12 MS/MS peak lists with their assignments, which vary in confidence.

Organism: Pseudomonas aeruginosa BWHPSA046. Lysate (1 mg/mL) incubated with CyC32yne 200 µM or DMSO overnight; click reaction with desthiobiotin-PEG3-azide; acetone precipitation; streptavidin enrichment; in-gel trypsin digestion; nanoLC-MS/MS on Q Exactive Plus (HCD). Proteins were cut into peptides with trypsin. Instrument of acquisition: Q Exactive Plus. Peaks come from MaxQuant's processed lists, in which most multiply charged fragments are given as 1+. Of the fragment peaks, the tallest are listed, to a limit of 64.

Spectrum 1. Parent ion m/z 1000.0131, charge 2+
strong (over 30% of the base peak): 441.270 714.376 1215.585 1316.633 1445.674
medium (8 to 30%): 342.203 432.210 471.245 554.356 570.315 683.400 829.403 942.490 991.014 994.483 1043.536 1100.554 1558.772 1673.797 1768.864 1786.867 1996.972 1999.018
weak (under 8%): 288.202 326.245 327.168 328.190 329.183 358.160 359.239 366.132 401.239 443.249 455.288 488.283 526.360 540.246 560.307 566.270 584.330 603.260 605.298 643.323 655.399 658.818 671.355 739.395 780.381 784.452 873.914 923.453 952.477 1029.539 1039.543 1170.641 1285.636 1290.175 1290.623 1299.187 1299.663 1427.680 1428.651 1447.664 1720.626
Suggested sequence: LVLEVC[Carbamidomethyl]DRFGLYLMDR [high]
Peak labels: 1285.636 y10 | 643.323 y10++ | 1445.674 y11 | 1673.797 y13 | 1786.867 y14 | 326.245 b3 | 455.288 b4 | 554.356 b5 | 829.403 b7 | 1427.680 y11-H2O | 1428.651 y11-NH3 | 1768.864 y14-H2O | 526.360 a5 | 991.014 p-H2O++ | 1999.018 p | 342.203 int. VLE | 441.270 int. VLEV

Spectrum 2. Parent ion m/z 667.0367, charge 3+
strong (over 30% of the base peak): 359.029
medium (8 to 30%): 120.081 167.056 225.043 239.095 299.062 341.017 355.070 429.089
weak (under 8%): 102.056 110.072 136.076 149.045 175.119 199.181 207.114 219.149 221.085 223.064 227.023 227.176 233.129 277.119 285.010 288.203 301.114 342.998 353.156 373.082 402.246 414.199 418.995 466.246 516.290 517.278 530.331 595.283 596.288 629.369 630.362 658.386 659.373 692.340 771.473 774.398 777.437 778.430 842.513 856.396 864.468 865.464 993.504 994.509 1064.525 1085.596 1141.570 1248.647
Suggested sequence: KLIELLEESGIDELEIR [high]
Peak labels: 175.119 y1 | 288.203 y2 | 530.331 y4 | 659.373 y5 | 774.398 y6 | 102.056 E immonium

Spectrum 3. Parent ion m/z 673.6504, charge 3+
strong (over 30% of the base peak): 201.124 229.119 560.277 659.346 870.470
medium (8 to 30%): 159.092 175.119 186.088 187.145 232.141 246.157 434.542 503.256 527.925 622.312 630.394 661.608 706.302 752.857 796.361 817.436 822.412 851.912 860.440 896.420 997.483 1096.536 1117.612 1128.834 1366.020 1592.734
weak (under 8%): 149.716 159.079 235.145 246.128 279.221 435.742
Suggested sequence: DLAQSC[Carbamidomethyl]TFVTGHLQNDGR [very high]
Peak labels: 175.119 y1 | 232.141 y2 | 896.420 y8 | 997.483 y9 | 1096.536 y10 | 622.312 y11++ | 752.857 y13++ | 796.361 y14++ | 229.119 b2 | 201.124 a2

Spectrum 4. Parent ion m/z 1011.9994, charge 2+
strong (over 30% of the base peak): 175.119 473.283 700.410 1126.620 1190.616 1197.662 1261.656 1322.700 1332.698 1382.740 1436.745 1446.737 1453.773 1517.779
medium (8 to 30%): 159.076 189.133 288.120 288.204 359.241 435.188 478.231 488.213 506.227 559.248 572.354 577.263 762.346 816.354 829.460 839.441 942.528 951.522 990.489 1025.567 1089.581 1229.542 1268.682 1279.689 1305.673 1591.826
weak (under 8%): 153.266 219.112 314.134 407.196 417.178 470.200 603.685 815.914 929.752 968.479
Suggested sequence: SAEFAANAATM[Oxidation]LEQVNALR [very high]
Peak labels: 175.119 y1 | 288.204 y2 | 359.241 y3 | 473.283 y4 | 572.354 y5 | 700.410 y6 | 829.460 y7 | 942.528 y8 | 1089.581 y9 | 1190.616 y10 | 1261.656 y11 | 1332.698 y12 | 1446.737 y13 | 1517.779 y14 | 968.479 y18++ | 159.076 b2 | 288.120 b3 | 435.188 b4 | 506.227 b5 | 577.263 b6 | 762.346 b8 | 1025.567 y9-CH4SO | 1126.620 y10-CH4SO | 1197.662 y11-CH4SO | 1268.682 y12-CH4SO | 1382.740 y13-CH4SO | 1453.773 y14-CH4SO | 417.178 b4-H2O | 488.213 b5-H2O | 559.248 b6-H2O | 816.354 b9-NH3 | 407.196 a4 | 478.231 a5 | 219.112 int. FA

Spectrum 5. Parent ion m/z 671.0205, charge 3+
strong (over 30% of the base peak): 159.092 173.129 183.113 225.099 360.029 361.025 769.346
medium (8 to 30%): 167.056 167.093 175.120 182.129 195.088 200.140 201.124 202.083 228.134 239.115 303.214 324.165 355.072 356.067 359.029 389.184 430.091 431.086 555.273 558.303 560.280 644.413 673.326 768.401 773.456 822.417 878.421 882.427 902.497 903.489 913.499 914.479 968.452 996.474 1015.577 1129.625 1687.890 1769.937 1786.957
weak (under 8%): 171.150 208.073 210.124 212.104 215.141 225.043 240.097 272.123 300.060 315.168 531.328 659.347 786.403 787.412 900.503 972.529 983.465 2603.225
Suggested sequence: SHVSGSVDLNLEELIDRK [very high]
Peak labels: 303.214 y2 | 531.328 y4 | 644.413 y5 | 773.456 y6 | 902.497 y7 | 1015.577 y8 | 1129.625 y9 | 1687.890 y15 | 1786.957 y16 | 225.099 b2 | 324.165 b3 | 769.346 b8 | 882.427 b9 | 996.474 b10 | 1769.937 y16-NH3 | 903.489 y7 M+1

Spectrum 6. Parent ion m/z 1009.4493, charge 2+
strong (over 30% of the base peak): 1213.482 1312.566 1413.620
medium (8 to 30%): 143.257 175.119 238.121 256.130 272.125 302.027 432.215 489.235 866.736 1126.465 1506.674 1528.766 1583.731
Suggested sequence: GVDYGLTVSC[Carbamidomethyl]YQADEQGR [high]
Peak labels: 175.119 y1 | 489.235 y4 | 1126.465 y9 | 1213.482 y10 | 1312.566 y11 | 1413.620 y12 | 1583.731 y14 | 272.125 b3

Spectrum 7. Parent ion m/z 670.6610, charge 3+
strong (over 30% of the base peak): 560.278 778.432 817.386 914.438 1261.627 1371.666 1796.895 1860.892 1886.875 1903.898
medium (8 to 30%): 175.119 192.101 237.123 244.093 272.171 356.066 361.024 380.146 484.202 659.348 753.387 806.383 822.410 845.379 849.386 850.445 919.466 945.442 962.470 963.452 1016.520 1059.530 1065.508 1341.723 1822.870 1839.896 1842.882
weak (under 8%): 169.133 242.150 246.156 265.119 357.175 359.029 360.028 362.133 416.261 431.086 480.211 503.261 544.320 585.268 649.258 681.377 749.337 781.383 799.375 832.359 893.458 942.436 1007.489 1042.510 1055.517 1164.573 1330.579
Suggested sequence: YTDAGLQPVGDDPHQIQR [very high]
Peak labels: 175.119 y1 | 416.261 y3 | 544.320 y4 | 681.377 y5 | 778.432 y6 | 893.458 y7 | 1065.508 y9 | 1164.573 y10 | 1261.627 y11 | 265.119 b2 | 380.146 b3 | 1371.666 y12-H2O | 362.133 b3-H2O | 237.123 a2 | 242.150 int. AGL | 244.093 int. DAG | 357.175 int. DAGL | 484.202 int. PVGDD

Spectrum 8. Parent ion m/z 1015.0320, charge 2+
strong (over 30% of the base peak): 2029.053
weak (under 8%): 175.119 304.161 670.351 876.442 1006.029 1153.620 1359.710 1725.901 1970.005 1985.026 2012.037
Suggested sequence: RPVTTDLLAADSGVTLDER [low]
Peak labels: 175.119 y1 | 304.161 y2 | 876.442 y8 | 1359.710 y13 | 670.351 b6 | 1153.620 b11 | 1725.901 b17 | 1006.029 p-H2O++ | 2029.053 p

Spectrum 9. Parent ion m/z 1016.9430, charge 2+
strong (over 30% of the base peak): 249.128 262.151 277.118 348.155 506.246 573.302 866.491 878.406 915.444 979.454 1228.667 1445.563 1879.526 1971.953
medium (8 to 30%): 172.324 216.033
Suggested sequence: FEAFDDESLTASM[Oxidation]PVDSR [high]
Peak labels: 262.151 y2 | 573.302 y5 | 878.406 y8 | 979.454 y9 | 277.118 b2 | 348.155 b3 | 915.444 y9-CH4SO

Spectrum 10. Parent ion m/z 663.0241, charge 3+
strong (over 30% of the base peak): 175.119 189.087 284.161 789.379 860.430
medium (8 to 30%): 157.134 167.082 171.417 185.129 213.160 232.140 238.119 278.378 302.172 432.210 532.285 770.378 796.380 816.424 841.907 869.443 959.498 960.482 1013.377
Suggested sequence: LAAGASTPFVLVAEQQTAGR [low] / LAAGASTPFVIVAEQQTAGR [low]
I/L variants: identical fragment masses.
Peak labels (first sequence): 175.119 y1 | 232.140 y2 | 532.285 y5 | 789.379 y7 | 860.430 y8 | 959.498 y9 | 185.129 b2 | 816.424 b9 | 157.134 a2 | 189.087 int. ST | 213.160 int. VL

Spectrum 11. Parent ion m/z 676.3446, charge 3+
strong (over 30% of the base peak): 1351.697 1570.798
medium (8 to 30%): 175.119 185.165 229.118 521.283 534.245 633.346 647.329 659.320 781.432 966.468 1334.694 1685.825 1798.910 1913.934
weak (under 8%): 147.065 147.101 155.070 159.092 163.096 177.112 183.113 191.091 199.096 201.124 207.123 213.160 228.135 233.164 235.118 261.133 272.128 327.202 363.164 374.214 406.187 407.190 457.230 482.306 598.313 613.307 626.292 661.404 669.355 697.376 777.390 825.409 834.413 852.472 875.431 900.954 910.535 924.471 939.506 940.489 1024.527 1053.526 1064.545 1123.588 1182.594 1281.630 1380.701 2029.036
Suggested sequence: IDIDPARLEEEVIQAC[Carbamidomethyl]R [very high]
Peak labels: 175.119 y1 | 406.187 y3 | 534.245 y4 | 647.329 y5 | 1570.798 y13 | 1685.825 y14 | 1798.910 y15 | 1913.934 y16 | 229.118 b2 | 457.230 b4 | 1281.630 b11 | 1380.701 b12 | 777.390 y13-NH3++ | 834.413 y14-H2O++ | 201.124 a2 | 185.165 int. VI-CO | 213.160 int. VI

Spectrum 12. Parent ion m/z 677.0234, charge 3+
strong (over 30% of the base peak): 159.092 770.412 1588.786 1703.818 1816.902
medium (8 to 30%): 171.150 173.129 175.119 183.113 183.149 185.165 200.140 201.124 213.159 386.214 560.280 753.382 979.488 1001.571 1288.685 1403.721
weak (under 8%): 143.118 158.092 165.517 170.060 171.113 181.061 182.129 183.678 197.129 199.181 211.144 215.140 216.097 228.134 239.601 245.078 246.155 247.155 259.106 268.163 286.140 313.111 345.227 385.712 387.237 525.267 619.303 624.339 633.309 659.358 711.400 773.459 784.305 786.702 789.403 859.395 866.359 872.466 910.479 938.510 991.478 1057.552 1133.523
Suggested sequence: VLIDGQDTADLDEVTLRR [high]
Peak labels: 175.119 y1 | 773.459 y6 | 387.237 y6++ | 1001.571 y8 | 1288.685 y11 | 1403.721 y12 | 1588.786 y14 | 1703.818 y15 | 1816.902 y16 | 213.159 b2 | 158.092 y1-NH3 | 185.165 a2 | 173.129 int. VT-CO | 183.113 int. VT-H2O | 197.129 int. TL-H2O | 201.124 int. VT | 215.140 int. TL | 245.078 int. DE | 286.140 int. IDG